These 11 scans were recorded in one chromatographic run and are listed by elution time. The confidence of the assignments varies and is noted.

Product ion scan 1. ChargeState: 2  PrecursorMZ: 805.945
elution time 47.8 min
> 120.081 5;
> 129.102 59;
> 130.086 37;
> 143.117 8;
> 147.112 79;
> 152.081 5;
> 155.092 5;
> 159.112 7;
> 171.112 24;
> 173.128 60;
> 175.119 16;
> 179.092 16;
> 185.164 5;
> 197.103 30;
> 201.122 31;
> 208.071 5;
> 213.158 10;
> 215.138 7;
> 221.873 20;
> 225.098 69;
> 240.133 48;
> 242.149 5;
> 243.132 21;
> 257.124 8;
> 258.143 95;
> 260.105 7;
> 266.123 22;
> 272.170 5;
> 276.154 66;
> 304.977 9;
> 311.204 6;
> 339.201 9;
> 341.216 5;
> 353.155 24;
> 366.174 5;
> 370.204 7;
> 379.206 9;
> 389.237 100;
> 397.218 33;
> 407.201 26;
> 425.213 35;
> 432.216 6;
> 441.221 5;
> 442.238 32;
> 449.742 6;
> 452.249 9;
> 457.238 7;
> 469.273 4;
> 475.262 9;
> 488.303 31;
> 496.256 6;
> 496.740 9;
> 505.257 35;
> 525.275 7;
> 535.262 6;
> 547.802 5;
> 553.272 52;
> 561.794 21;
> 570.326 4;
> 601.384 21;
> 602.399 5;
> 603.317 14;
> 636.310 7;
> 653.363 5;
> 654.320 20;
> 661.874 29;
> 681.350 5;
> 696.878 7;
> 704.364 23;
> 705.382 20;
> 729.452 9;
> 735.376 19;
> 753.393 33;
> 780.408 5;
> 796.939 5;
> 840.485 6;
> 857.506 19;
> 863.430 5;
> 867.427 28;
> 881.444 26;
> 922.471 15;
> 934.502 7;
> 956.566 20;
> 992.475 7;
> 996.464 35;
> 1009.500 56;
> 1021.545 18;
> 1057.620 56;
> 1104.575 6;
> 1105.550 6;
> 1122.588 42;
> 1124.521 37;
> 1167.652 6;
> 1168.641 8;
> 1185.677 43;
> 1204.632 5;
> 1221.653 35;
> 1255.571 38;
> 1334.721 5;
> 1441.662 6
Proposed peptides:
1. SISHQTVQQLVLEK selected as M+1 (0.99)
Explained intensity: 75%
Bonds covered: 12 of 13
Ion assignments: y3 (389.237) | y2-H2O (258.143) | y1 (147.112) | int(SH) (225.098) | y2 (276.154) | a2 (173.128) | y1-H2O (129.102) | y9 (1057.620) | b9 (1009.500) | b5 (553.272) | y10 (1185.677) | b10 (1122.588) | y1-NH3 (130.086) | b9^2 (505.257) | b11 (1221.653) | b4 (425.213) | a4 (397.218) | b7 (753.393) | b2 (201.122) | y4 (488.303) | int(SH-CO) (197.103) | y11^2 (661.874) | b8 (881.444) | b4-H2O (407.201) | int(SHQ) (353.155) | int(HQ) (266.123) | b10^2 (561.794) | int(LE) (243.132) | y5 (601.384) | y12^2 (705.382) | y8 (956.566) | b6 (654.320) | y7 (857.506) | b7-H2O (735.376) | int(LV) (213.158) | b9-NH3^2 (496.740) | y6 (729.452) | int(QQ) (257.124) | y10-NH3 (1168.641) | b6-H2O (636.310) | y12-NH3^2 (696.878) | b9-NH3 (992.475) | a5 (525.275) | int(QTVQ) (457.238) | int(LE-CO) (215.138) | int(QQL) (370.204) | b5-H2O (535.262) | b10-NH3 (1105.550) | b9-H2O^2 (496.256) | b8-H2O^2 (432.216) | b10-H2O (1104.575) | y7-NH3 (840.485) | y10-H2O (1167.652) | prec-NH3^2 (796.939) | int(QL) (242.149) | b8^2 (441.221) | b12 (1334.721) | int(LV-CO) (185.164) | b8-H2O (863.430) | b11-NH3 (1204.632) | y11-NH3^2 (653.363) | int(QLV) (341.216) | int(VQQL) (469.273)

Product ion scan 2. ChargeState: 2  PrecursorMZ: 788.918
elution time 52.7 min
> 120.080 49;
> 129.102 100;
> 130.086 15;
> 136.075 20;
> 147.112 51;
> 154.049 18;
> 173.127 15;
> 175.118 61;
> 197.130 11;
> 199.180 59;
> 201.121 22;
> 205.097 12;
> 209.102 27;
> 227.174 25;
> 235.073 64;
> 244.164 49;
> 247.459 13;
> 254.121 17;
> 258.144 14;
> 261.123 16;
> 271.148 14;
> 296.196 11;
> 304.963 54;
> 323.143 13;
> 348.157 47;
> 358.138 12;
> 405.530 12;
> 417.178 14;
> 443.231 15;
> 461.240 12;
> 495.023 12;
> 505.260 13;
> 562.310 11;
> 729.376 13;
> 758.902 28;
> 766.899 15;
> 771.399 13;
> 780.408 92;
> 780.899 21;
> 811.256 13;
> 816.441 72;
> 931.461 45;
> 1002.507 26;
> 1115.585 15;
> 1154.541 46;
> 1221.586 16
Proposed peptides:
1. ILSM(+15.99)LADPTITQEK selected as M+1 (0.99)
Explained intensity: 40%
Bonds covered: 7 of 13
Ion assignments: y1-H2O (129.102) | y7 (816.441) | a2 (199.180) | y1 (147.112) | int(LSM(+15.99)) (348.157) | y8 (931.461) | y9 (1002.507) | b2 (227.174) | y1-NH3 (130.086) | b4-H2O (443.231) | y10 (1115.585) | y2-H2O (258.144) | y4 (505.260) | b4 (461.240) | b3-H2O (296.196)

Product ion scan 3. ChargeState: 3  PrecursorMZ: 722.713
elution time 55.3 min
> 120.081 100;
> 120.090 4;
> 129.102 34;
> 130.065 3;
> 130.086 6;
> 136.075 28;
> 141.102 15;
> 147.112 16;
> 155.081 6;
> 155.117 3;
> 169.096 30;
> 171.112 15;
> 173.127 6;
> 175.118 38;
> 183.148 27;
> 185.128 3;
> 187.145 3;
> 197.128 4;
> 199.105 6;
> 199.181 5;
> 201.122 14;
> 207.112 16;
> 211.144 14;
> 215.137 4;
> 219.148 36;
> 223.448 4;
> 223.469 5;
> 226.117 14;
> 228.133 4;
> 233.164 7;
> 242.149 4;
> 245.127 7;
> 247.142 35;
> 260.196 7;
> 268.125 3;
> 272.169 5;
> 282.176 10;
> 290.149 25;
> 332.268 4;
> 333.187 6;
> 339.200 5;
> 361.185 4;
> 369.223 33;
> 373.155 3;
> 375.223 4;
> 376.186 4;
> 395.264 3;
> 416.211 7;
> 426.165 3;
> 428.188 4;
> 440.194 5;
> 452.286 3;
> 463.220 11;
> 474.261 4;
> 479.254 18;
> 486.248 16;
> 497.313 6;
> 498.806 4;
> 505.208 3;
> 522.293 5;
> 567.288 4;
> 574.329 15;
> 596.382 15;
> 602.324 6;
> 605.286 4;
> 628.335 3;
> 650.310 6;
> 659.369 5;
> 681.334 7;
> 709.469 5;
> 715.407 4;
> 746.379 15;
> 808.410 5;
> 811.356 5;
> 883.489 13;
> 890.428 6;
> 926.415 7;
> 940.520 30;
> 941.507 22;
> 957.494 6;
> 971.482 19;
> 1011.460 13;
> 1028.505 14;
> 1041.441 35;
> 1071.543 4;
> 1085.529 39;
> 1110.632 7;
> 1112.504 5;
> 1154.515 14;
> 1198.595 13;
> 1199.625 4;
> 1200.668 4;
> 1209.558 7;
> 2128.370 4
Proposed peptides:
1. APILQDC(+57.02)GSLN(+0.98)GTQIVKPPR selected as M+1 (0.80)
Ion assignments: y1 (175.118) | y3 (369.223) | b2 (169.096) | y5 (596.382) | a2 (141.102) | b3 (282.176) | y10 (1110.632) | b12-H2O (1209.558) | y4 (497.313) | y6 (709.469) | y2 (272.169) | b4 (395.264)

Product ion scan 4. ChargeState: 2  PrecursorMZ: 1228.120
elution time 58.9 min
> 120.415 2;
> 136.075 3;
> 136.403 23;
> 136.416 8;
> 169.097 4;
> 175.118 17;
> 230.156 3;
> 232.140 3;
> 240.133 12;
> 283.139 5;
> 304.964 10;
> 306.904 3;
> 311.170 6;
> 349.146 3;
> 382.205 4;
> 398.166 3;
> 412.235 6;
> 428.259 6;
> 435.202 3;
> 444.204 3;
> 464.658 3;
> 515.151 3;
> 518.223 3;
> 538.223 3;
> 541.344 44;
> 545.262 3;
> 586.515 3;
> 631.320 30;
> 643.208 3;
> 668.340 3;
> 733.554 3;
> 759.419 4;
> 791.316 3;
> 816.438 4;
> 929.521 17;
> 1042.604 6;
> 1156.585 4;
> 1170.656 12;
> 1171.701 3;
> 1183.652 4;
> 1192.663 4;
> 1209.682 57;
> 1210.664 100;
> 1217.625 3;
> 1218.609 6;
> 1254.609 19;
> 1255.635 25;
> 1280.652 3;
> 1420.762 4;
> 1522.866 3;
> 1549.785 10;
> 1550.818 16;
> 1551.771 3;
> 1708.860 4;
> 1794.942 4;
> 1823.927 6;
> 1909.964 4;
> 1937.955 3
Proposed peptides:
1. AAPAAYDASDTHLQILGKPVMER selected as M+1 (0.99)
Explained intensity: 27%
Bonds covered: 14 of 22
Ion assignments: y5 (631.320) | y1 (175.118) | y8 (929.521) | y10 (1170.656) | b3 (240.133) | b4 (311.170) | y9 (1042.604) | prec-H2O^2 (1218.609) | b18 (1823.927) | y21^2 (1156.585) | b5 (382.205) | y16 (1794.942) | y17 (1909.964) | y7 (816.438) | y6 (759.419) | int(PAAYD) (518.223) | Y immonium (136.075) | b6 (545.262) | y3 (435.202)

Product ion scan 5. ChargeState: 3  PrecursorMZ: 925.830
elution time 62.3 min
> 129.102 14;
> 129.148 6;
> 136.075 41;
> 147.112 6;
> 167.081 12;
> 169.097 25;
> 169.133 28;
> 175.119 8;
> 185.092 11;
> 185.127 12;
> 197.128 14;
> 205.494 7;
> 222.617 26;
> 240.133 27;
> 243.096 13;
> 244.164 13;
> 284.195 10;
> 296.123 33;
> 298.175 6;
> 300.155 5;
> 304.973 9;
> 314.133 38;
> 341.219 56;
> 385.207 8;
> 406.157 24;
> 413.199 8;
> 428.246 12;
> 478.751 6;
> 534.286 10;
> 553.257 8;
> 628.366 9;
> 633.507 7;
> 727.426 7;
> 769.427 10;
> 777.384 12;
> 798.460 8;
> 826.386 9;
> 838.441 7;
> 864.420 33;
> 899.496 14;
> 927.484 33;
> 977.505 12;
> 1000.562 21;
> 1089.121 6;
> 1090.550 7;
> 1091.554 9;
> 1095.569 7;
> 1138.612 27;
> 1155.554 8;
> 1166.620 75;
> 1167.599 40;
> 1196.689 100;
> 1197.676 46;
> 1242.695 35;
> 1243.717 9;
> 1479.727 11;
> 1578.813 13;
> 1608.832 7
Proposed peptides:
1. LREELQSAPAAPSEVPVTTAVSLSPPK selected as M+1 (0.99)
Explained intensity: 53%
Bonds covered: 15 of 26
Ion assignments: y12 (1196.689) | b11 (1166.620) | y3 (341.219) | int(PSE) (314.133) | b8 (927.484) | int(PSE-H2O) (296.123) | int(APA) (240.133) | a11 (1138.612) | y10 (1000.562) | a8 (899.496) | y1-H2O (129.102) | y2 (244.164) | b15 (1578.813) | y4 (428.246) | b14 (1479.727) | b6 (769.427) | y6 (628.366) | int(PAAPSE) (553.257) | y8 (798.460) | b6^2 (385.207) | int(PSEV) (413.199) | b16^2 (838.441) | b10 (1095.569) | y7 (727.426) | int(PVT) (298.175) | y1 (147.112)

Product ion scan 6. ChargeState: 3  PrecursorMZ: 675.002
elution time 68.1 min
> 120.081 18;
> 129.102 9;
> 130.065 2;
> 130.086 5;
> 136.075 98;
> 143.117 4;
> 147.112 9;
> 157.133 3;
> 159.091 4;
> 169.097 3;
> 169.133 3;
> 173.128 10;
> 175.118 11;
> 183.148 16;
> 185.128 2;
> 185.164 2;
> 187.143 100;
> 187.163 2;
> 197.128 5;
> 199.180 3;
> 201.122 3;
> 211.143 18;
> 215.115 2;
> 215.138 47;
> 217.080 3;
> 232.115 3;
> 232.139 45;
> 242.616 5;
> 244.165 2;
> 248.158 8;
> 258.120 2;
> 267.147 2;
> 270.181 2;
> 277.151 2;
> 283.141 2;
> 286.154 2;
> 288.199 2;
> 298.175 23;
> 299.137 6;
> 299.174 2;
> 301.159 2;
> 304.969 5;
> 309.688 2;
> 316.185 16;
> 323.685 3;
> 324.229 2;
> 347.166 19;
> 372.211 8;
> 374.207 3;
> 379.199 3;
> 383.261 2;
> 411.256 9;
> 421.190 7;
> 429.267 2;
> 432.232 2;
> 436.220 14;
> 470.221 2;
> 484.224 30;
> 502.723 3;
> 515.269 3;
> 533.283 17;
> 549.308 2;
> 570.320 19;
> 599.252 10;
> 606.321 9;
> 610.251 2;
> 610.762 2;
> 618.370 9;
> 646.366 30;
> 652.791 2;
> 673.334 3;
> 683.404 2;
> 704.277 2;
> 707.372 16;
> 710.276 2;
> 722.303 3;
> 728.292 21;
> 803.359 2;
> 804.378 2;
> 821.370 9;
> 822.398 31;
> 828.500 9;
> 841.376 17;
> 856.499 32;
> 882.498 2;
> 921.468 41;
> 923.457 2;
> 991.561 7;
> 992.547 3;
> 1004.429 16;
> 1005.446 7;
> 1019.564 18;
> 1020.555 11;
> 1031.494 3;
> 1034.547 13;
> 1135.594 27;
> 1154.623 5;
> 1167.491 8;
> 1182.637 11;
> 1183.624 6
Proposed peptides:
1. RFQTIPLYYIEDHN(+0.98)GR (0.99)
Explained intensity: 62%
Bonds covered: 13 of 15
Ion assignments: int(TI-CO) (187.143) | Y immonium (136.075) | int(TI) (215.138) | y2 (232.139) | b7 (856.499) | y4 (484.224) | b5 (646.366) | y6 (728.292) | y3 (347.166) | F immonium (120.081) | b8 (1019.564) | int(IP) (211.143) | b4 (533.283) | y7 (841.376) | int(IP-CO) (183.148) | y8 (1004.429) | y1 (175.118) | b9 (1182.637) | y5 (599.252) | a5 (618.370) | a7 (828.500) | y9 (1167.491) | b6^2 (372.211) | a8 (991.561) | y7^2 (421.190) | a9 (1154.623) | int(TI-H2O) (197.128) | y4^2 (242.616) | b4-H2O (515.269) | y8^2 (502.723) | b5^2 (323.685) | int(PLY) (374.207) | y6-H2O (710.276) | int(IPL) (324.229) | b3 (432.232) | b4^2 (267.147) | y2-NH3 (215.115) | int(LY) (277.151)

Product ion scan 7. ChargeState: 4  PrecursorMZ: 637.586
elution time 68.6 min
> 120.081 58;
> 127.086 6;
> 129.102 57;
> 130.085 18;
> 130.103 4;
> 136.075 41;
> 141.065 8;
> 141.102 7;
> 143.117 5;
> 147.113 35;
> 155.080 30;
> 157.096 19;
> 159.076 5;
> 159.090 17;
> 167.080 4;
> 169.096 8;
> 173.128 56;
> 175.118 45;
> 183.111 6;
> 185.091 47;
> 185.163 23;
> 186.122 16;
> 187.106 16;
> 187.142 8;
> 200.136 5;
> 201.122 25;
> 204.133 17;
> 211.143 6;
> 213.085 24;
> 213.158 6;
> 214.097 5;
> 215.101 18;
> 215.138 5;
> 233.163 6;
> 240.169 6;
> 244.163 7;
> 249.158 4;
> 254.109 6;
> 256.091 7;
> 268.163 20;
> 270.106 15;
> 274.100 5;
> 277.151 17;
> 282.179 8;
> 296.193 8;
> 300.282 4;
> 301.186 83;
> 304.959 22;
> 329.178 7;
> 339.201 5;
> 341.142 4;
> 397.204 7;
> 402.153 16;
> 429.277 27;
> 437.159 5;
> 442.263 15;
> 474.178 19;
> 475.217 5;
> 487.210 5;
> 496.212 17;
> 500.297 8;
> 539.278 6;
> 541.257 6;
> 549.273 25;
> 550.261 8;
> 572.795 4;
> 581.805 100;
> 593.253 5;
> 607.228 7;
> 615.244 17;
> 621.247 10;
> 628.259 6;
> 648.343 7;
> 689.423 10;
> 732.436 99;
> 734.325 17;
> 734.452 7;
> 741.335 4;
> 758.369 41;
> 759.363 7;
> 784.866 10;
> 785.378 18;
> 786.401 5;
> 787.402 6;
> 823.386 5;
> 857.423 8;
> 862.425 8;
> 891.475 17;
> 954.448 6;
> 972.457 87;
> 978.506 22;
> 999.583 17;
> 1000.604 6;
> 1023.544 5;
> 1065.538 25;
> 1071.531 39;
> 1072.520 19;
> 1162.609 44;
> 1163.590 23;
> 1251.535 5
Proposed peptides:
1. KAELNSDVDVISLPSSSDFIKPGK selected as M+1 (0.99)
Explained intensity: 47%
Bonds covered: 16 of 23
Ion assignments: y11^2 (581.805) | b9 (972.457) | y3 (301.186) | F immonium (120.081) | y1-H2O (129.102) | y11 (1162.609) | b7 (758.369) | b10 (1071.531) | y1 (147.113) | y4 (429.277) | y10 (1065.538) | b22-NH3^2 (1163.590) | y9 (978.506) | int(PSSSD) (474.178) | y1-NH3 (130.085) | y8 (891.475) | y2 (204.133) | y2-NH3 (187.106) | y2-H2O (186.122) | b4 (442.263) | int(PSSSDF) (621.247) | y6 (689.423) | b8 (857.423) | b3 (329.178) | b2-NH3 (183.111) | b5-NH3 (539.278) | b9-H2O (954.448) | b2 (200.136) | b7-NH3 (741.335) | y11-H2O^2 (572.795)

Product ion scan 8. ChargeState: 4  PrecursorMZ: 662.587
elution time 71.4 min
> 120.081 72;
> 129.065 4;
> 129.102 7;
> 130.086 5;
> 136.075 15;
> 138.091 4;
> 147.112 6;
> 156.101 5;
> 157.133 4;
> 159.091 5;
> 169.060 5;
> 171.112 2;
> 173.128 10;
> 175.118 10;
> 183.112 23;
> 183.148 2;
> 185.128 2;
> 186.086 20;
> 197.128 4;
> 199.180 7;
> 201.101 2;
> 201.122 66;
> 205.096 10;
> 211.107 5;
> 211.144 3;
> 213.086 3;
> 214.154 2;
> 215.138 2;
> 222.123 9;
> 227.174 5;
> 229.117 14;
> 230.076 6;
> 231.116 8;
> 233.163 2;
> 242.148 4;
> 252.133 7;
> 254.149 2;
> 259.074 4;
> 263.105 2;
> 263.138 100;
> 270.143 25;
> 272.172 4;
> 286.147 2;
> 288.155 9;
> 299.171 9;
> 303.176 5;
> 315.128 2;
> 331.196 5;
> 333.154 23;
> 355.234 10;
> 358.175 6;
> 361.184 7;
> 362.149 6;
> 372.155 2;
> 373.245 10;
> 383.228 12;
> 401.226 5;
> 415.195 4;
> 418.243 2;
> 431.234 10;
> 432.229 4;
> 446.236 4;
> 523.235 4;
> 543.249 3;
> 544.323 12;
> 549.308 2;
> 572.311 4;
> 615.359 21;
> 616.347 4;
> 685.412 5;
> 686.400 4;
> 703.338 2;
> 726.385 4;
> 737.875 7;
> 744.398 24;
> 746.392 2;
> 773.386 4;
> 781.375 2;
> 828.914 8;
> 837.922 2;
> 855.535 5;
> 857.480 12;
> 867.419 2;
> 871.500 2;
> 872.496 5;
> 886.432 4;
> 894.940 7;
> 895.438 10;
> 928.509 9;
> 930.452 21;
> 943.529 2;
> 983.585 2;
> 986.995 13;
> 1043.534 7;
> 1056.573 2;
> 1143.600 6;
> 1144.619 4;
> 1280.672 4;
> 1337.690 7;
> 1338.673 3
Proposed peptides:
1. EVFGQLLADQAHGHSQALEALQQR selected as M+1 (0.55)
2. EVFGQLLAN(+0.98)QAHGHSQALEALQQR selected as M+1 (0.20)
3. EVFGQLLANQ(+0.98)AHGHSQALEALQQR selected as M+1 (0.15)
Ion assignments for the leading candidate: F immonium (120.081) | a2 (201.122) | y6 (744.398) | int(FGQ) (333.154) | y5 (615.359) | y17^2 (930.452) | int(GQ) (186.086) | b2 (229.117) | y18^2 (986.995) | y7 (857.480) | y4 (544.323) | b17^2 (895.438) | y3 (431.234) | int(FG) (205.096) | y1 (175.118) | int(QLL) (355.234) | int(GQL) (299.171) | y8 (928.509) | y15-NH3^2 (828.914) | y19^2 (1043.534) | y13^2 (737.875) | y12 (1337.690) | int(LL-CO) (199.180) | y16^2 (894.940) | b3-H2O (358.175) | y10 (1143.600) | b2-H2O (211.107) | int(LL) (227.174) | y2 (303.176) | y6-H2O (726.385) | b4-H2O (415.195) | int(LA-CO) (157.133) | y10^2 (572.311) | int(FGQL) (446.236) | int(QL) (242.148) | y14^2 (773.386) | y11 (1280.672) | b17-H2O^2 (886.432) | b5-H2O (543.249) | int(LA) (185.128) | int(QL-CO) (214.154) | y9 (1056.573) | int(ADQ) (315.128) | y2-NH3 (286.147)

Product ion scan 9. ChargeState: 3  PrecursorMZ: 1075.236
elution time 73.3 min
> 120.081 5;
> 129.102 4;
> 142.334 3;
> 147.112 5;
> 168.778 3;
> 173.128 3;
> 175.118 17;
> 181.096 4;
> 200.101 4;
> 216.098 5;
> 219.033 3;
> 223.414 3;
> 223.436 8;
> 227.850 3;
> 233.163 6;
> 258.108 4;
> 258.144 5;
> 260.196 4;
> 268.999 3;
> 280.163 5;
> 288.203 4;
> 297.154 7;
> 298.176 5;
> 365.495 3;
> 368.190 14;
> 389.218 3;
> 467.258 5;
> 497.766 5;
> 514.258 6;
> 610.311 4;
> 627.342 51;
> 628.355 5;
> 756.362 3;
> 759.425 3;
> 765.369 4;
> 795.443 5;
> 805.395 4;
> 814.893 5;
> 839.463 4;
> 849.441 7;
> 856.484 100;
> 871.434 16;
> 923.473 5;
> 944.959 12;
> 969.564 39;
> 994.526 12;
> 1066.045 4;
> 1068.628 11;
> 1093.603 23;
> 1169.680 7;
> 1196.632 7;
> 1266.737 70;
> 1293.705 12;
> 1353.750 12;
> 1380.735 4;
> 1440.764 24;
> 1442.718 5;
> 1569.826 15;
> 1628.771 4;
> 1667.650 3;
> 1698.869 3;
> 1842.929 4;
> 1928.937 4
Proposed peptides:
1. KEQGALPAQAVSLSGSQESSPTVLPTQELLR selected as M+2 (0.95)
Explained intensity: 74%
Bonds covered: 20 of 30
Ion assignments: y7 (856.484) | y11 (1266.737) | b6 (627.342) | y8 (969.564) | b11 (1093.603) | y1 (175.118) | y14 (1569.826) | b3-H2O (368.190) | b10 (994.526) | y12 (1353.750) | b13 (1293.705) | y9 (1068.628) | y15^2 (849.441) | y10 (1169.680) | int(PAQ) (297.154) | b5 (514.258) | int(PAQAV) (467.258) | b10^2 (497.766) | int(PTV-H2O) (280.163) | b2 (258.144) | int(PTV) (298.176) | b9 (923.473) | b8 (795.443) | int(SQ) (216.098) | y2 (288.203) | y7-NH3 (839.463) | b6-NH3 (610.311) | int(AQ) (200.101) | int(EQ) (258.108) | b14 (1380.735) | y6 (759.425) | b8-H2O^2 (389.218)

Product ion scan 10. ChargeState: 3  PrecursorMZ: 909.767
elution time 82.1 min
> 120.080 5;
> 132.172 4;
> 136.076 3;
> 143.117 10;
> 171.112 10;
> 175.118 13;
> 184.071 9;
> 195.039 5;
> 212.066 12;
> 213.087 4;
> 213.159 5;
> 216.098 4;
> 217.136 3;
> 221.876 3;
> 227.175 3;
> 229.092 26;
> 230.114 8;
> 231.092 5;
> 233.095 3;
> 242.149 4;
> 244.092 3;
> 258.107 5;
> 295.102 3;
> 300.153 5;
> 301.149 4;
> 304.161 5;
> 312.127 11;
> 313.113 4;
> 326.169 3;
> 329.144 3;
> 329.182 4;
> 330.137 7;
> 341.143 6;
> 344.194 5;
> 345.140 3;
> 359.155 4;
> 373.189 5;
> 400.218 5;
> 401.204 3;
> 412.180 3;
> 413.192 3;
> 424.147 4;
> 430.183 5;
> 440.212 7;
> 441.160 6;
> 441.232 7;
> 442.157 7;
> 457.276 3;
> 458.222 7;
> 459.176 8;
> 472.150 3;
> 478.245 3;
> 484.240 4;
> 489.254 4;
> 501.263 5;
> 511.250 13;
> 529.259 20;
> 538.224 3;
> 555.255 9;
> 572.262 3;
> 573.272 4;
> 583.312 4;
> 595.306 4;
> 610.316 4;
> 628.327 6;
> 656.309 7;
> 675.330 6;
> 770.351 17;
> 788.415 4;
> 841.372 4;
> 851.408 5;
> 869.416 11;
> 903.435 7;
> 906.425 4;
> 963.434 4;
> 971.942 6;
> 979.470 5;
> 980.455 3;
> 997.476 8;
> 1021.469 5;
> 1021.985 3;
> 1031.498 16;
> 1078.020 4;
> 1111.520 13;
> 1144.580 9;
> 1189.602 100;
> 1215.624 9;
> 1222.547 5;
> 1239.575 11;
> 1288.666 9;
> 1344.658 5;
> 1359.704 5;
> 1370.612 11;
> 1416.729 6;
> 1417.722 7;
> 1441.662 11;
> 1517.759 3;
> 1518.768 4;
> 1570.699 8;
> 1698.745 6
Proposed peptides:
1. NNTEILVMLQEAMQNQVNTNHER selected as M+1 (0.99)
Explained intensity: 39%
Bonds covered: 20 of 22
Ion assignments: b2 (229.092) | y6 (770.351) | y9 (1111.520) | y1 (175.118) | b2-NH3 (212.066) | y10 (1239.575) | y11 (1370.612) | y7 (869.416) | b3-H2O (312.127) | y12 (1441.662) | y4 (555.255) | y8 (997.476) | b4 (459.176) | y13 (1570.699) | b3 (330.137) | b4-NH3 (442.157) | y5 (656.309) | int(NTEI) (458.222) | prec-H2O^3 (903.435) | y16^2 (971.942) | y14 (1698.745) | y2 (304.161) | y10-NH3 (1222.547) | y7-H2O (851.408) | y8-H2O (979.470) | y17^2 (1021.469) | int(MLQ) (373.189) | y16-NH3^2 (963.434) | y18^2 (1078.020) | y14-NH3^2 (841.372) | b3-NH3 (313.113) | y15^2 (906.425) | int(NTE) (345.140) | int(QEA) (329.144) | y8-NH3 (980.455) | b5 (572.262)

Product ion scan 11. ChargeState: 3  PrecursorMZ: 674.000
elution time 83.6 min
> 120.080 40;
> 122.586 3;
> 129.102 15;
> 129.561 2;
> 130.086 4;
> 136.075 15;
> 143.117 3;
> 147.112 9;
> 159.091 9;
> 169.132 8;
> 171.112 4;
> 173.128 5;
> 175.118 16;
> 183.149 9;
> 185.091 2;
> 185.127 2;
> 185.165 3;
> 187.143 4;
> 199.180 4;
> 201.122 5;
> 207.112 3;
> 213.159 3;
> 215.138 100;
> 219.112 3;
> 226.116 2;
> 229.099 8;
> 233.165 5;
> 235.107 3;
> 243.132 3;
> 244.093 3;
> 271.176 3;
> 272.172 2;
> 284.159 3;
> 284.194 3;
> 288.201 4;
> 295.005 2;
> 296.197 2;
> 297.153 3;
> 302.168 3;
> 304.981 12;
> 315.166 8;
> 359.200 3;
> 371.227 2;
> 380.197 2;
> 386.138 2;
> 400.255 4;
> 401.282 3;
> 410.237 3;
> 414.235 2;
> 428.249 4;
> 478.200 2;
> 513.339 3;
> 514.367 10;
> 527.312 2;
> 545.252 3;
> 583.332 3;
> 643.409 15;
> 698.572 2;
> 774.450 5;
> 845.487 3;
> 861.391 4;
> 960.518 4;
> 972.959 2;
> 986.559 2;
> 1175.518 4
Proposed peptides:
1. C(+39.99)LEIHPQQADAMELLLR (0.70)
Ion assignments: y1 (175.118) | y5 (643.409) | y4 (514.367) | a2 (229.099) | y6 (774.450) | b7 (861.391) | y8 (960.518) | y2 (288.201) | b10 (1175.518) | y3 (401.282) | y7 (845.487) | y2-NH3 (271.176) | b3 (386.138)

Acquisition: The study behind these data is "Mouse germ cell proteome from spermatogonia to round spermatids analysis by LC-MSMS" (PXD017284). The specimen is from Mus musculus. The peptides result from digestion with trypsin. The spectra come from Q Exactive HF, and fragmentation was by HCD.